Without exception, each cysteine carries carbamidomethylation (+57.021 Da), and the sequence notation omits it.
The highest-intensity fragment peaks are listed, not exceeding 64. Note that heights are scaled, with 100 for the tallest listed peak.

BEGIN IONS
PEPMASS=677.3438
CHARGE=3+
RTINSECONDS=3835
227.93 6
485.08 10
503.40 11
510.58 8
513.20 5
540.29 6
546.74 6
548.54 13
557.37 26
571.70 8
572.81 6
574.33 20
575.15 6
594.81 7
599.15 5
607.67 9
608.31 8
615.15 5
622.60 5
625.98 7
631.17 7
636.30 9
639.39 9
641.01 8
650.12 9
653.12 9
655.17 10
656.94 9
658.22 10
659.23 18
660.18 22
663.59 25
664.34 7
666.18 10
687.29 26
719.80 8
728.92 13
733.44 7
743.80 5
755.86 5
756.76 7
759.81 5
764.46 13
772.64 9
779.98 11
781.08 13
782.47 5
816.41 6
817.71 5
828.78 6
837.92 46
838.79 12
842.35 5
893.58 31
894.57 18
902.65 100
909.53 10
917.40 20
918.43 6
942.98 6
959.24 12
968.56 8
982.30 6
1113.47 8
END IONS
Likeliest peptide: LLENGDRWETEIAENLK
How sure: confident
Lower-ranked matches: n/a
Formula: C88H140N24O31
Calculated monoisotopic mass: 2029.0116 Da
Matched peaks:
  503.40 y4
  574.33 y5
  687.29 y6
  816.41 y7
  917.40 y8
  781.08 y13++
  837.92 y14++
  902.65 y15++
  959.24 y16++
  1113.47 b9
  557.37 b9++
  728.92 b12++
  764.46 b13++
  893.58 y15-H2O++
  575.15 y5 13C
  918.43 y8 13C

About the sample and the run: The sample was digested using trypsin. Fragmentation used: CID. Fragments were measured at unit resolution, so match them within 0.5 m/z.